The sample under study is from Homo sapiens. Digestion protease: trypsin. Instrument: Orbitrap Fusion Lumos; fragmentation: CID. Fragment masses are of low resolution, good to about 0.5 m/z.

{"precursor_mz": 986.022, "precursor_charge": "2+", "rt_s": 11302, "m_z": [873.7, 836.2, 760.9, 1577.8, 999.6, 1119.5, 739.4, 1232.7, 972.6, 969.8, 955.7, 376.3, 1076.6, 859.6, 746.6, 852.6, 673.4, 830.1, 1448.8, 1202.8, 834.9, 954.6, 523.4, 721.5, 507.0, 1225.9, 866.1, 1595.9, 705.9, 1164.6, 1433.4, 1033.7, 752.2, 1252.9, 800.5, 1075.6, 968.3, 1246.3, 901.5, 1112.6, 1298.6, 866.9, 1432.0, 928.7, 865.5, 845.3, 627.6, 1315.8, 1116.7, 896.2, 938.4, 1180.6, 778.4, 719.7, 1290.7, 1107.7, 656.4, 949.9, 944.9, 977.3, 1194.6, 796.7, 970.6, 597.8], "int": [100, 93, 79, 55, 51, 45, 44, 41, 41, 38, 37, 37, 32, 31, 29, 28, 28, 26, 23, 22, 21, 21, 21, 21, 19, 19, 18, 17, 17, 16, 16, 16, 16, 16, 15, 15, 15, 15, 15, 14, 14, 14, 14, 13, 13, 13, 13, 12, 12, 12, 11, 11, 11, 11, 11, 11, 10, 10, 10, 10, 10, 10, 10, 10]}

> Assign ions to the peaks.
376.3  y1 +K(tmt)
523.4  y2 +F
739.4  y4 +DT
852.6  y5 +L
999.6  y6 +F
1112.6  y7 +L
1225.9  y8 +L
859.6  b8
972.6  b9 +L
1119.5  b10 +F
1232.7  b11 +L
1448.8  b13 +DT
1595.9  b14 +F
721.5  y4-H2O
954.6  b9-H2O
1577.8  b14-H2O
977.3  precursor-H2O^2

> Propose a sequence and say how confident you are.
#1 (ac)-AVDSAMELLFLDTFK(tmt) [0.99]

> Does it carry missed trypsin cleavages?
Zero missed sites.

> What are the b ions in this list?
b8, b9, b10, b11, b13 and b14.

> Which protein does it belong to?
Protein virilizer homolog (VIRMA, Q69YN4), residues 2 to 16.